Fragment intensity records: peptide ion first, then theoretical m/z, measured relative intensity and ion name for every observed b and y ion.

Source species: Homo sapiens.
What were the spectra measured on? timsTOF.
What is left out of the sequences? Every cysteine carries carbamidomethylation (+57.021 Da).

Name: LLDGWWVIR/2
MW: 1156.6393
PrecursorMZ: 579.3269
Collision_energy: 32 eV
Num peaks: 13
227.175 4 b2
288.203 9 y2
342.202 7 b3
387.271 17 y3
399.224 3 b4
573.351 55 y4
585.303 3 b5
759.430 17 y5
771.382 3 b6
816.452 54 y6
870.451 4 b7
931.478 100 y7
1044.562 22 y8

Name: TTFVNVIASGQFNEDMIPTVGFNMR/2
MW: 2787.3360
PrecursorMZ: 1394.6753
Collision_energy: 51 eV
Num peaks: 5
563.282 59 b5
567.271 100 y4
662.351 51 b6
921.461 76 y8
1165.586 44 y10

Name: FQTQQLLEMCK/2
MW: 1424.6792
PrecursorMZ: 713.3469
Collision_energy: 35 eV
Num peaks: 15
276.134 99 b2
307.143 82 y2
377.182 48 b3
438.184 93 y3
567.227 96 y4
633.299 42 b5
680.311 100 y5
746.383 38 b6
793.395 86 y6
921.453 65 y7
988.510 46 b8
1049.512 53 y8
1119.550 43 b9
1150.559 84 y9
1278.618 48 y10

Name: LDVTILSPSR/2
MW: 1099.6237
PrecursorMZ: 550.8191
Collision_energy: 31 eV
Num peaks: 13
229.118 17 b2
328.187 7 b3
359.204 9 y3
429.234 17 b4
446.236 46 y4
542.318 43 b5
559.320 100 y5
655.403 17 b6
672.404 36 y6
742.435 16 b7
773.452 22 y7
872.520 25 y8
987.547 23 y9

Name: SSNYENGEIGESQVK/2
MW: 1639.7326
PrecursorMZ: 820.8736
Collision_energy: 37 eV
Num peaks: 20
246.181 100 y2
374.240 74 y3
452.178 44 b4
461.272 62 y4
581.220 62 b5
590.314 48 y5
647.336 96 y6
695.263 43 b6
760.420 34 y7
881.327 96 b8
889.463 86 y8
946.484 93 y9
994.411 80 b9
1051.433 37 b10
1060.527 30 y10
1180.475 31 b11
1189.570 56 y11
1352.633 29 y12
1395.566 68 b13
1494.634 30 b14

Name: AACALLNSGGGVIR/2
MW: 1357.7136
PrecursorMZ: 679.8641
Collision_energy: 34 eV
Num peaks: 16
288.203 14 y2
303.112 18 b3
374.149 15 b4
487.233 37 b5
501.314 12 y5
558.336 21 y6
600.317 26 b6
645.368 14 y7
759.411 100 y8
801.392 9 b8
872.495 54 y9
915.435 13 b10
985.579 15 y10
1056.616 19 y11
1071.525 8 b12
1216.647 6 y12

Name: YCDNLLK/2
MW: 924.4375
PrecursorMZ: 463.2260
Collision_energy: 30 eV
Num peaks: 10
260.197 100 y2
324.101 34 b2
373.281 37 y3
439.128 39 b3
487.324 27 y4
553.171 69 b4
602.351 94 y5
666.255 32 b5
762.381 78 y6
779.339 26 b6

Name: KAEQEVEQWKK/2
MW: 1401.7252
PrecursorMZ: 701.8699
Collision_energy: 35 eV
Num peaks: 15
275.208 77 y2
329.182 38 b3
461.287 57 y3
589.346 100 y4
685.352 84 b6
718.388 95 y5
814.394 82 b7
817.457 52 y6
942.453 69 b8
946.499 66 y7
1074.558 39 y8
1128.532 53 b9
1203.600 31 y9
1256.627 72 b10
1274.638 40 y10

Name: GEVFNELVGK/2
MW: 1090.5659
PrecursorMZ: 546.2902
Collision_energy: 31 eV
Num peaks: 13
204.134 3 y2
286.140 13 b3
303.203 14 y3
416.287 12 y4
433.208 10 b4
545.329 18 y5
547.251 12 b5
659.372 84 y6
676.294 11 b6
789.378 11 b7
806.441 100 y7
888.446 8 b8
905.509 59 y8

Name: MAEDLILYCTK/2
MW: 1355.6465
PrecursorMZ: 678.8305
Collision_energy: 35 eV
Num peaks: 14
248.160 15 y2
332.127 27 b3
408.191 24 y3
447.154 28 b4
560.238 33 b5
571.254 100 y4
673.323 17 b6
684.339 45 y5
797.423 59 y6
910.507 23 y7
949.470 15 b8
1025.534 22 y8
1154.576 21 y9
1225.613 29 y10

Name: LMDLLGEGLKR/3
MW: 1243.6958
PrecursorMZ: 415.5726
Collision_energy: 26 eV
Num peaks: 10
237.163 95 y4(2+)
360.159 37 b3
386.737 77 y7(2+)
473.243 51 b4
473.319 14 y4
643.348 16 b6
659.383 100 y6
772.468 60 y7
885.552 38 y8
1000.579 16 y9